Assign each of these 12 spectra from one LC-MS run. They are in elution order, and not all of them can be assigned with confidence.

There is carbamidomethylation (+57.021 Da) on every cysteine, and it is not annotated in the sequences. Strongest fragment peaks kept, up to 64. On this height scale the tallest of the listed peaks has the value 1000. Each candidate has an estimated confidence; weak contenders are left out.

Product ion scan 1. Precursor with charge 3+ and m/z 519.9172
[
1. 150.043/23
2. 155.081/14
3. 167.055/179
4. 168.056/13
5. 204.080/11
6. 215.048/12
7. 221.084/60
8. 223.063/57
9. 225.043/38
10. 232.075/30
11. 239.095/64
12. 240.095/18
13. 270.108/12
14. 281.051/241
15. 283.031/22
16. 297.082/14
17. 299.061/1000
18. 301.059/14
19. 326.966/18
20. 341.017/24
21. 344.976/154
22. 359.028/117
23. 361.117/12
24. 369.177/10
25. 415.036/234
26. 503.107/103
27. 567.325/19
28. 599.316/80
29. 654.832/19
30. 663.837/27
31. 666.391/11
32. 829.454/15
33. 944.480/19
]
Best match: ACEPGVDYVYKTR [highly likely, 90%]
Peak identities: 567.325: y4; 666.391: y5; 829.454: y6; 944.480: y7; 599.316: y10 2+; 663.837: y11 2+; 232.075: b2; 361.117: b3; 654.832: y11-H2O 2+; 204.080: a2

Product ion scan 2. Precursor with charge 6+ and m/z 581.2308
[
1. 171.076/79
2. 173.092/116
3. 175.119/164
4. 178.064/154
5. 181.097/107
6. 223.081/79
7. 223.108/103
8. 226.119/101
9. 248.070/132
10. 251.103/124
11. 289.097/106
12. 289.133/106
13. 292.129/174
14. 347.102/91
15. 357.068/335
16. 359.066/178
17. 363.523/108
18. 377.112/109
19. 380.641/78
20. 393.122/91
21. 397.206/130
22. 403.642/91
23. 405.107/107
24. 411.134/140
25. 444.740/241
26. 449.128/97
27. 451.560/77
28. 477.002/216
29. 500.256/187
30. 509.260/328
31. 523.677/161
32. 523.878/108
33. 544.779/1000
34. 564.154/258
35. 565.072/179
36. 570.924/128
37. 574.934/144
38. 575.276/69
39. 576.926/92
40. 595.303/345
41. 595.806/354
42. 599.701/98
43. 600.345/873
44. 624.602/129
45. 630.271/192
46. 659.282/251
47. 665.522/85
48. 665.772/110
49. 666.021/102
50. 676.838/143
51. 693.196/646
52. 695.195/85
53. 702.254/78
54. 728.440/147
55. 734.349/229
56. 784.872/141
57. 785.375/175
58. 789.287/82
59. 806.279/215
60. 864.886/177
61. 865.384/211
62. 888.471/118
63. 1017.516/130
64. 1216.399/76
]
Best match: CQCDELCSYYQSCCTDYTAECKPQVTR [almost certain, 99%]
Peak identities: 175.119: y1; 600.345: y5; 728.440: y6; 888.471: y7; 444.740: y7 2+; 1017.516: y8; 509.260: y8 2+; 544.779: y9 2+; 363.523: y9 3+; 595.303: y10 2+; 397.206: y10 3+; 676.838: y11 2+; 451.560: y11 3+; 734.349: y12 2+; 784.872: y13 2+; 864.886: y14 2+; 576.926: y14 3+; 630.271: y15 3+; 659.282: y16 3+; 289.097: b2; 449.128: b3; 564.154: b4; 693.196: b5; 806.279: b6; 1216.399: b9; 500.256: y8-H2O 2+; 173.092: int(TA); 223.108: int(SY-CO); 226.119: int(PQ); 248.070: int(CS); 251.103: int(SY); 289.133: int(CK); 292.129: int(YQ); 377.112: int(CTD); 393.122: int(CSY-H2O); 405.107: int(CDE); 411.134: int(CSY); 595.806: y10 2+ 13C; 785.375: y13 2+ 13C; 865.384: y14 2+ 13C

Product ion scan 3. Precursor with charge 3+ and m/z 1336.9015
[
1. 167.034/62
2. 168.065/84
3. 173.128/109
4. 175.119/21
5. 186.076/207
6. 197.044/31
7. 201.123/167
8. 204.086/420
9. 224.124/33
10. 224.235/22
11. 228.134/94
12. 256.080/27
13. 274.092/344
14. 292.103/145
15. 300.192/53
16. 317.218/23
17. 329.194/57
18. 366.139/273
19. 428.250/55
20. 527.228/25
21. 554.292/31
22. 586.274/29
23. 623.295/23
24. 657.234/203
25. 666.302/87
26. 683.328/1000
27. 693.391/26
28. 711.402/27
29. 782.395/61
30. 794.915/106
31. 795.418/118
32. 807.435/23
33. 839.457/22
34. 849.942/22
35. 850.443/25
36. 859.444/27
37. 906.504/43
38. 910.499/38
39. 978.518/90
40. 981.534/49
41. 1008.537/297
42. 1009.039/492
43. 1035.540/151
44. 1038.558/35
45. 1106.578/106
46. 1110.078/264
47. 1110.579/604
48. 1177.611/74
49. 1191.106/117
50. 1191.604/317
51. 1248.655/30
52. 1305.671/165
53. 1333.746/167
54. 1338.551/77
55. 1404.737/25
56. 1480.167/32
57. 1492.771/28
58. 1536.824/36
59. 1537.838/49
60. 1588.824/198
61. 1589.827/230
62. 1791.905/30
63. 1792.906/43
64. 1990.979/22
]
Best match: FEGNCAEQDGSGWWMNKCHAGHLNGVYYQGGTYSK [about even, 45%]; alternatively something unlisted [about even, 55%]
Peak identities: none

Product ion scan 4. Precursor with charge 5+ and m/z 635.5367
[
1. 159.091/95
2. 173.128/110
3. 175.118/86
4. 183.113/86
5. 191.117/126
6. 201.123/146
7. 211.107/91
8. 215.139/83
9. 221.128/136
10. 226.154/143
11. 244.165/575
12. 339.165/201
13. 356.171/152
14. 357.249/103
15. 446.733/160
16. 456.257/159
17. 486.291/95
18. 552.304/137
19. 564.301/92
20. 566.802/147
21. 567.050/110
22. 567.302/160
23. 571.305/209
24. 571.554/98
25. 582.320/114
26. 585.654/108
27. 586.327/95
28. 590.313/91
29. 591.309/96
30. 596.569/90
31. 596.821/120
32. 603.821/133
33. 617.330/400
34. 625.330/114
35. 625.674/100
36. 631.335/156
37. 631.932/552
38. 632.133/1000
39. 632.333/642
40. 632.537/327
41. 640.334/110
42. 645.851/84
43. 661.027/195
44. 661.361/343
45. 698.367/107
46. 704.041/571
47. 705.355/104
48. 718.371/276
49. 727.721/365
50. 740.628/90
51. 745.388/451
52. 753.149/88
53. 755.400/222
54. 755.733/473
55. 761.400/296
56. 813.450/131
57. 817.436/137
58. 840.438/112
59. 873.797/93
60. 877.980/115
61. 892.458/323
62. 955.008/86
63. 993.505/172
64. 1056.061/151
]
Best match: FAHTVVTSRVVNRANTVQEATFQMELPK [highly likely, 90%]
Peak identities: 244.165: y2; 357.249: y3; 486.291: y4; 617.330: y5; 745.388: y6; 892.458: y7; 446.733: y7 2+; 993.505: y8; 840.438: y22 3+; 356.171: b3; 661.027: b18 3+; 704.041: b19 3+; 727.721: b20 3+; 226.154: y2-H2O; 191.117: a2; 631.932: prec-H2O 5+; 632.133: prec-NH3 5+; 173.128: int(TV-CO); 183.113: int(TV-H2O); 201.123: int(TV); 632.333: prec-NH3 5+ 13C; 632.537: prec-NH3 5+ 13C2; 661.361: b18 3+ 13C

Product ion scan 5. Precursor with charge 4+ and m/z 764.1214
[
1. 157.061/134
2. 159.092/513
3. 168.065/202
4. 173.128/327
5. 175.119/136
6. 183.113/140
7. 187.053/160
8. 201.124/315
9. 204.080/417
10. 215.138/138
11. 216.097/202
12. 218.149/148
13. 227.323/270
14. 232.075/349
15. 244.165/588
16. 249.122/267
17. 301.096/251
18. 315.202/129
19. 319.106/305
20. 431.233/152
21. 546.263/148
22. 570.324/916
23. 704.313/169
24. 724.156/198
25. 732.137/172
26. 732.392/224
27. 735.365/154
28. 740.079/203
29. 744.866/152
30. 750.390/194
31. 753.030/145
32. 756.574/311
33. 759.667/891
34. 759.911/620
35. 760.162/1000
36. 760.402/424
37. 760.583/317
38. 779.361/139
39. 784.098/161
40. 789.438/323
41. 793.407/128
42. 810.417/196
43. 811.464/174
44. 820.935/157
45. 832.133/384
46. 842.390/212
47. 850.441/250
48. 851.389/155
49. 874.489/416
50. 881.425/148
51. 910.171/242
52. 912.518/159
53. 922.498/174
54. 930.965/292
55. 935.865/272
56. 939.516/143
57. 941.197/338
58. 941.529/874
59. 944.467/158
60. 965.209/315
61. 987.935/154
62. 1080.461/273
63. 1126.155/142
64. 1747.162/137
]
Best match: VTISCSGSSSNIGSNTVNWYQQLPGTAPK [highly likely, 90%]
Peak identities: 244.165: y2; 315.202: y3; 570.324: y6; 811.464: y8; 930.965: y17 2+; 201.124: b2; 1080.461: b11; 922.498: y9-NH3; 793.407: y14-NH3 2+; 183.113: b2-H2O; 173.128: a2; 159.092: Imm-W

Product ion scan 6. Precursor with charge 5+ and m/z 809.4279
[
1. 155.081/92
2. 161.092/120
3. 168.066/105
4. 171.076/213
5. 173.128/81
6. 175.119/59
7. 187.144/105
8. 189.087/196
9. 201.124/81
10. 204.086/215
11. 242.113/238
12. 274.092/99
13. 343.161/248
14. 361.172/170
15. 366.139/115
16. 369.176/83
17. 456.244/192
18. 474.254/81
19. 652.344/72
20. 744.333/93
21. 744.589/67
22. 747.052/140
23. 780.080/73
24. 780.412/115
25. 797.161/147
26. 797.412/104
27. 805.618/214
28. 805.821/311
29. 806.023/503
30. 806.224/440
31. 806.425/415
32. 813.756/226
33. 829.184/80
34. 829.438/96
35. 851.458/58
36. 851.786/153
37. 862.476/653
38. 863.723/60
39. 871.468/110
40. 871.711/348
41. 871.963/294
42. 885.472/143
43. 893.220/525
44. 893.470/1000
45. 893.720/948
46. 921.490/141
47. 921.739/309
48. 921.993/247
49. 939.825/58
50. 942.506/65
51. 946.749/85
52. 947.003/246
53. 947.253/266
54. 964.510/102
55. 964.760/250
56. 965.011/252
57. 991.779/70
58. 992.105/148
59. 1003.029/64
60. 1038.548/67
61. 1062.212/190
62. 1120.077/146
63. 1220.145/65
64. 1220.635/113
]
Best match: STATISGLKPGVDYTITVYAVTGRGDSPASSKPISINYR [highly likely, 90%]
Peak identities: 175.119: y1; 652.344: y5; 862.476: y7; 1003.029: y19 2+; 1038.548: y20 2+; 747.052: y21 3+; 780.080: y22 3+; 1220.145: y23 2+; 813.756: y23 3+; 851.458: y24 3+; 1062.212: y30 3+; 189.087: b2; 361.172: b4; 474.254: b5; 1120.077: b22 2+; 171.076: b2-H2O; 242.113: b3-H2O; 343.161: b4-H2O; 456.244: b5-H2O; 161.092: a2; 805.821: prec-H2O 5+; 806.023: prec-NH3 5+; 369.176: int(PGVD); 780.412: y22 3+ 13C; 806.224: prec-NH3 5+ 13C; 806.425: prec-NH3 5+ 13C2; 851.786: y24 3+ 13C

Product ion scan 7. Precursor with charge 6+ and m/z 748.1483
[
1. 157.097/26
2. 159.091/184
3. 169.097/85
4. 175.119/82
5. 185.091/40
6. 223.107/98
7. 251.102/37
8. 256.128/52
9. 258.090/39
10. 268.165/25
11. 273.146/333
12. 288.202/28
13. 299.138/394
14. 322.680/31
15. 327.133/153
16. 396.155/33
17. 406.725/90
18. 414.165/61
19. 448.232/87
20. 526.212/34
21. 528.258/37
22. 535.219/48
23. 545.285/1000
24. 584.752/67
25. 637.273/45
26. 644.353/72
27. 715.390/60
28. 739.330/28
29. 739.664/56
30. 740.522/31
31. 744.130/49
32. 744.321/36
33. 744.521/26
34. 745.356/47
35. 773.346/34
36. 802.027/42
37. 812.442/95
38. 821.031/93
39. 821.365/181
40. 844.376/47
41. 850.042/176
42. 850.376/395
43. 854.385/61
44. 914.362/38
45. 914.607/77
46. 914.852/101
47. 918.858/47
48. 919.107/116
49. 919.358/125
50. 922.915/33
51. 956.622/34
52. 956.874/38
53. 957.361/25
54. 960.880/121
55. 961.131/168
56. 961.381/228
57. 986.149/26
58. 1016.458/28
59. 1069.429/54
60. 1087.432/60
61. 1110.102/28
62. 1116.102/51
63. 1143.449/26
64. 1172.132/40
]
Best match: YYSYYCDEHFETPSGSYWDHIHCTQDGWSPAVPCLR [highly likely, 90%]
Peak identities: 175.119: y1; 288.202: y2; 448.232: y3; 545.285: y4; 273.146: y4 2+; 644.353: y5; 322.680: y5 2+; 715.390: y6; 812.442: y7; 406.725: y7 2+; 327.133: b2; 414.165: b3; 528.258: y4-NH3; 396.155: b3-H2O; 299.138: a2; 157.097: int(PS-CO); 169.097: int(PA); 185.091: int(PS); 223.107: int(YS-CO); 251.102: int(YS); 256.128: int(SPA); 258.090: int(PC); 268.165: int(PAV); 159.091: Imm-W

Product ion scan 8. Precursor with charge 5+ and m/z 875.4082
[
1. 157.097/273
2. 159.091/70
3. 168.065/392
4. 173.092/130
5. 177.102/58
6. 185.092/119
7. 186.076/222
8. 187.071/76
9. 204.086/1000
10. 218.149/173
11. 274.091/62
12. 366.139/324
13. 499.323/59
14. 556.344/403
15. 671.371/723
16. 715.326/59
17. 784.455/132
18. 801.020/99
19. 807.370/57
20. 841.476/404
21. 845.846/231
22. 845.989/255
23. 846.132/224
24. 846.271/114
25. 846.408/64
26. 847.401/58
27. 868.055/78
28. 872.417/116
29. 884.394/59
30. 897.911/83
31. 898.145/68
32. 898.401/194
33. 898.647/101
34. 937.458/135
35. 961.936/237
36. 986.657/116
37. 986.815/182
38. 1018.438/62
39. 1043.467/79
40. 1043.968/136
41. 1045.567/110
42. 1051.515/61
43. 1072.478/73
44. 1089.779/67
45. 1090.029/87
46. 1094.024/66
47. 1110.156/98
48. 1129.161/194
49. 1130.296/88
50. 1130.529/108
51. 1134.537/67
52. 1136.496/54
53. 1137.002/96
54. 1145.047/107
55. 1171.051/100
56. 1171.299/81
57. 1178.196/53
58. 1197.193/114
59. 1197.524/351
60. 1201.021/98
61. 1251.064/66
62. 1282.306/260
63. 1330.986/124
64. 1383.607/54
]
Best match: SPPEISHGVVAHMSDSYQYGEEVTYKCFEGFGIDGPAIAK [highly likely, 90%]
Peak identities: 218.149: y2; 499.323: y5; 556.344: y6; 671.371: y7; 784.455: y8; 841.476: y9; 1045.567: y11; 937.458: y17 2+; 1051.515: y19 2+; 185.092: b2; 897.911: b17 2+; 961.936: b18 2+; 1043.467: b19 2+; 1136.496: b21 2+; 1201.021: b22 2+; 801.020: b22 3+; 1110.156: b29 3+; 1129.161: b30 3+; 1197.193: b32 3+; 807.370: b16-H2O 2+; 157.097: a2; 1043.968: b19 2+ 13C; 1137.002: b21 2+ 13C; 1197.524: b32 3+ 13C

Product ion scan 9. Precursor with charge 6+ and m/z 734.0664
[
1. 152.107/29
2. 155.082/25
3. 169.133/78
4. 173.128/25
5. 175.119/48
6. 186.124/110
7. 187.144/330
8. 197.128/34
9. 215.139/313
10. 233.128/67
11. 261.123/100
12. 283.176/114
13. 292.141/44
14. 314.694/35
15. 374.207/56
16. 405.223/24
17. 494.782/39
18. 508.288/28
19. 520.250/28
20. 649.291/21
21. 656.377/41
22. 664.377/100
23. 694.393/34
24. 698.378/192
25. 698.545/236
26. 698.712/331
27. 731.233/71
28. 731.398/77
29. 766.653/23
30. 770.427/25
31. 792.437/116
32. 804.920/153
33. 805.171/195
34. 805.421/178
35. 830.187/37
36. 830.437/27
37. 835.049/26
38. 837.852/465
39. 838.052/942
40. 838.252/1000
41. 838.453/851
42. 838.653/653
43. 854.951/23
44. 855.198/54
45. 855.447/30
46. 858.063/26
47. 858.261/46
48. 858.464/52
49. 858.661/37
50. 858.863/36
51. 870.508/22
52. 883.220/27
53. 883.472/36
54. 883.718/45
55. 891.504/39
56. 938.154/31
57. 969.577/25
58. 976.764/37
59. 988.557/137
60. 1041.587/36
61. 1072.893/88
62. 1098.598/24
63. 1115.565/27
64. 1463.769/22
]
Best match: ITPGKPYILTVPGHLDEMQLDIQARYIYGKPVQGVAYVR [highly likely, 90%]
Peak identities: 175.119: y1; 508.288: y4; 664.377: y6; 792.437: y7; 891.504: y8; 988.557: y9; 494.782: y9 2+; 694.393: y18 3+; 1098.598: y19 2+; 770.427: y20 3+; 938.154: y24 3+; 1072.893: y28 3+; 698.378: y37 6+; 215.139: b2; 870.508: b8; 197.128: b2-H2O; 187.144: a2; 731.233: prec-NH3 6+; 698.545: y37 6+ 13C; 698.712: y37 6+ 13C2; 731.398: prec-NH3 6+ 13C

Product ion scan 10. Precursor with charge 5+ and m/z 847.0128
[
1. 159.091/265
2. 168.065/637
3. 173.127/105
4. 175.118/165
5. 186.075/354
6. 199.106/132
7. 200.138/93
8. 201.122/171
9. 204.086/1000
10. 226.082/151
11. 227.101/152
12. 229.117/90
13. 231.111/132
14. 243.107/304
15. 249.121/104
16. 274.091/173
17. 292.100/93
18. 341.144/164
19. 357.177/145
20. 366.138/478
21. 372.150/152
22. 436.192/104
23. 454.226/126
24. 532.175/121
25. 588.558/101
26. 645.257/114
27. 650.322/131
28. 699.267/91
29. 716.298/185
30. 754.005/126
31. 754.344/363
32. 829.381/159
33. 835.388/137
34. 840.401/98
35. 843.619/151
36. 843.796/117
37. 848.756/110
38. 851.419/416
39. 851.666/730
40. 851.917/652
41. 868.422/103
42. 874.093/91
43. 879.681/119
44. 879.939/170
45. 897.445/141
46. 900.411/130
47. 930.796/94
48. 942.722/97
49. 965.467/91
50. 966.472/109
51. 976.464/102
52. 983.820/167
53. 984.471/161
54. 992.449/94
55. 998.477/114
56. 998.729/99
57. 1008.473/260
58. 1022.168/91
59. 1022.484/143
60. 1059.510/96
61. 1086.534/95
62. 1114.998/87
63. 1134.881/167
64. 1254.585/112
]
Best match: NQECIALPENICGIGWHLVGNSCLKITTAKENYDNAK [highly likely, 90%]
Peak identities: 1254.585: y11; 983.820: y26 3+; 1059.510: y28 3+; 1134.881: y30 3+; 243.107: b2; 372.150: b3; 532.175: b4; 645.257: b5; 716.298: b6; 829.381: b7; 200.138: y2-H2O; 201.122: y2-NH3; 976.464: y17-H2O 2+; 226.082: b2-NH3; 699.267: b6-NH3; 843.619: prec-NH3 5+; 341.144: int(PEN); 357.177: int(ENI); 454.226: int(LPEN); 159.091: Imm-W

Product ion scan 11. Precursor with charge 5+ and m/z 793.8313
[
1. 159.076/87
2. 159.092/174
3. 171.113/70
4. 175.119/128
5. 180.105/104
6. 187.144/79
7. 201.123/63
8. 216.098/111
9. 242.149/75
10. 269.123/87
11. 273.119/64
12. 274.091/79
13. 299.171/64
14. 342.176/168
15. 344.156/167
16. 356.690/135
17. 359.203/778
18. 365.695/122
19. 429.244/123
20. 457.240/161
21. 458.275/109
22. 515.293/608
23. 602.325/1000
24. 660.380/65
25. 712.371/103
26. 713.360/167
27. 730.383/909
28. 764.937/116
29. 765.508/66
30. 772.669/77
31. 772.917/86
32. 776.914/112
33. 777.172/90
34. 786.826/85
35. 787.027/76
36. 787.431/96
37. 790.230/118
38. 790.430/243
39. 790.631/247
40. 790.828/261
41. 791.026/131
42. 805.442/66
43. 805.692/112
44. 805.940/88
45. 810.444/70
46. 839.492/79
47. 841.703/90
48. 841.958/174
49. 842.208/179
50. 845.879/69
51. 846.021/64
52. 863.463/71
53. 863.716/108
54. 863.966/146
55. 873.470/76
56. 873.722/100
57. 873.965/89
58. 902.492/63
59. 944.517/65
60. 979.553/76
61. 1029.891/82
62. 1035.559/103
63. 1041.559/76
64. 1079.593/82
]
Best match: ASQGISSYLAWYQQKPGKAPKLLIYAASTLQSGVPSR [highly likely, 90%]
Peak identities: 175.119: y1; 359.203: y3; 180.105: y3 2+; 458.275: y4; 515.293: y5; 602.325: y6; 730.383: y7; 365.695: y7 2+; 944.517: y9; 159.076: b2; 344.156: b4; 457.240: b5; 1041.559: b29 3+; 342.176: y3-NH3; 712.371: y7-H2O; 713.360: y7-NH3; 356.690: y7-H2O 2+; 772.917: y15-H2O 2+; 269.123: b3-H2O; 429.244: a5; 790.230: prec-H2O 5+; 790.430: prec-NH3 5+; 171.113: int(GI); 201.123: int(IS); 216.098: int(SQ); 242.149: int(LQ); 273.119: int(SQG); 299.171: int(QGI); 159.092: Imm-W; 790.631: prec-NH3 5+ 13C; 790.828: prec-NH3 5+ 13C2; 791.026: prec-NH3 5+ 13C3

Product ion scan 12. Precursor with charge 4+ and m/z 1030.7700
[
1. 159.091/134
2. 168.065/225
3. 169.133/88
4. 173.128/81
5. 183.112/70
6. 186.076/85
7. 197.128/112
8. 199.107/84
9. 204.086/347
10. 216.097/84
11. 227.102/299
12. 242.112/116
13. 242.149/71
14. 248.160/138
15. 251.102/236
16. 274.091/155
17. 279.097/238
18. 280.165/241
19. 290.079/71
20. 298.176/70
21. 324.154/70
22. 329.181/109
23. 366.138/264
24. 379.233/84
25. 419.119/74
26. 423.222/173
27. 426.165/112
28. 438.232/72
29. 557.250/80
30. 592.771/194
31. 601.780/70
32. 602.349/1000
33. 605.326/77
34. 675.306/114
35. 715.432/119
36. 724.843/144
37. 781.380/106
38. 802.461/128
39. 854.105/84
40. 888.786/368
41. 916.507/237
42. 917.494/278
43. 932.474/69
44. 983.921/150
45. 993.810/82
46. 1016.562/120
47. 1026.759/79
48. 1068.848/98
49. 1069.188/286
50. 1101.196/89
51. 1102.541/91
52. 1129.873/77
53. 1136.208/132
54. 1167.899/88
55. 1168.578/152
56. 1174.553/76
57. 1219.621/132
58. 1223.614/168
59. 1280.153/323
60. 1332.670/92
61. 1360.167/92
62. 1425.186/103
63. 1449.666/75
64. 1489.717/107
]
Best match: NNNEKDMALTAFVLISLQEAKDICEEQVNSLPGSITK [highly likely, 90%]
Peak identities: 248.160: y2; 602.349: y6; 715.432: y7; 802.461: y8; 916.507: y9; 601.780: b11 2+; 675.306: b12 2+; 724.843: b13 2+; 781.380: b14 2+; 1223.614: b22 2+; 1280.153: b23 2+; 1360.167: b24 2+; 1068.848: b28 3+; 557.250: b10-H2O 2+; 592.771: b11-H2O 2+; 242.112: int(PGS); 280.165: int(SLP-H2O); 298.176: int(SLP); 329.181: int(SLQ); 419.119: int(CEE); 1069.188: b28 3+ 13C

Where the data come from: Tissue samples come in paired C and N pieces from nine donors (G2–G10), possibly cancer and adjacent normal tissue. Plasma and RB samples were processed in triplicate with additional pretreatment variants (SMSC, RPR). Sample conditions: material: plasma. Peptides were generated by digestion with trypsin. Fragmentation mode: HCD.